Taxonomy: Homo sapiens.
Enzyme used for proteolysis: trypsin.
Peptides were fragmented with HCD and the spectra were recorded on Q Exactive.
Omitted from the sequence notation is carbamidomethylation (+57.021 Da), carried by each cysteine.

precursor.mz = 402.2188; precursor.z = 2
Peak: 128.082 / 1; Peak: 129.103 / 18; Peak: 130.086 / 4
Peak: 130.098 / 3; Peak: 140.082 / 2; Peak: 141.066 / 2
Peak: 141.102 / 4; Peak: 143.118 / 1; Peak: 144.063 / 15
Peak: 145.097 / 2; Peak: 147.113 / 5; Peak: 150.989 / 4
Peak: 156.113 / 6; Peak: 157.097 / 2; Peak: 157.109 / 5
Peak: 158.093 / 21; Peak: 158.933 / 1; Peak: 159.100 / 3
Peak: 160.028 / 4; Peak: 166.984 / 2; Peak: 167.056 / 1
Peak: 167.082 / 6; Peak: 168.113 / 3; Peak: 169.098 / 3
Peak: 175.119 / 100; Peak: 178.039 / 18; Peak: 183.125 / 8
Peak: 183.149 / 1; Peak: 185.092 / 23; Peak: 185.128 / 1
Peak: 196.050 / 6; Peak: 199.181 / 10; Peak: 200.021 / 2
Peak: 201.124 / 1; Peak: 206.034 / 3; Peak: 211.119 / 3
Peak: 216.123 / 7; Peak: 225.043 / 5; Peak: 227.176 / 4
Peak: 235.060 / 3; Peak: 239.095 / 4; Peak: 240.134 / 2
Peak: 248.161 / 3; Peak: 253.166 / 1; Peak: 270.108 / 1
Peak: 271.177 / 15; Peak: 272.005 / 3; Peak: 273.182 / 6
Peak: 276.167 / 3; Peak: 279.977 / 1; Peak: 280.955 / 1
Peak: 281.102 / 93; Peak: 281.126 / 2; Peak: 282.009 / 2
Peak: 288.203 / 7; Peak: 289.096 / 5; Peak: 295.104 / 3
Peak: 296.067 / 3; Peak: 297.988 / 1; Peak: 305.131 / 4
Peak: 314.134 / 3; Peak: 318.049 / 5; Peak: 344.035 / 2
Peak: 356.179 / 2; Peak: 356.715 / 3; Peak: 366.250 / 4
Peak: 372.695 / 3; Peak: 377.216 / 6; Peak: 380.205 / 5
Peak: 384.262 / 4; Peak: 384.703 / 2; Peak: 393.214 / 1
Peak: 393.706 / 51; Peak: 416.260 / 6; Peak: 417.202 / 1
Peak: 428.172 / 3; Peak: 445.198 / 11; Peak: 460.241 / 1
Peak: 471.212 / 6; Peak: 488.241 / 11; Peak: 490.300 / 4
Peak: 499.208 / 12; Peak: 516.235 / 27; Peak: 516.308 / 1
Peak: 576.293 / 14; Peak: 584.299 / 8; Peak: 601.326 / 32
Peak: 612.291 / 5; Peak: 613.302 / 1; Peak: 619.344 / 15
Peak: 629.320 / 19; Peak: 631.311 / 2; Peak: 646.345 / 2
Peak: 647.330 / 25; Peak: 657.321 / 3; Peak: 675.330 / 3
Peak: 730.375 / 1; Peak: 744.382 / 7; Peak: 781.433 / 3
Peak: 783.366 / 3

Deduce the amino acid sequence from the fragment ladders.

Precursor m/z 402.2188, charge 2+, neutral mass 802.423 Da.

y series from the C-terminal end, starting value H2O + H+ (19.018):
y1 175.119: +156.101 = R
y2 288.203: +113.084 = L/I
y(n) 416.260: +128.057 = perhaps Q, or A + G (order unknown)
y(n) 576.293: +160.033 = C(+57.02)
y(n) 647.330: +71.037 = A
Subtract the last y ion from the whole peptide (MH+): 156.10 = R

Reading the b ions from the N-terminus, with a proton (1.007) as the start:
b(n) 445.198: +444.191 = a gap (residues unknown)
b(n) 516.235: +71.037 = A
b(n) 629.320: +113.085 = L/I
Gap from the last b ion to MH+ - H2O: 156.10 = R

From b 445.198, y 416.260 and the neutral mass: 57.02 = G

The match is the peptide RACGALR. Its calculated mass is 802.423 Da. Caveat: nothing in these steps tells L from I.

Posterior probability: 99%
Assignments: y1 175.119, precursor-NH3^2+ 393.706, a6 601.326, b5 516.235, y6 647.330, y1-NH3 158.093, b6 629.320, y2-NH3 271.177, y5 576.293, b5-NH3 499.208, b4 445.198, a5 488.241, y2 288.203, y4 416.260, y1-H2O 157.109, b6-NH3 612.291, int. ACG 289.096, b2-NH3 211.119, b4-NH3 428.172, a4 417.202, int. AL 185.128, precursor-H2O^2+ 393.214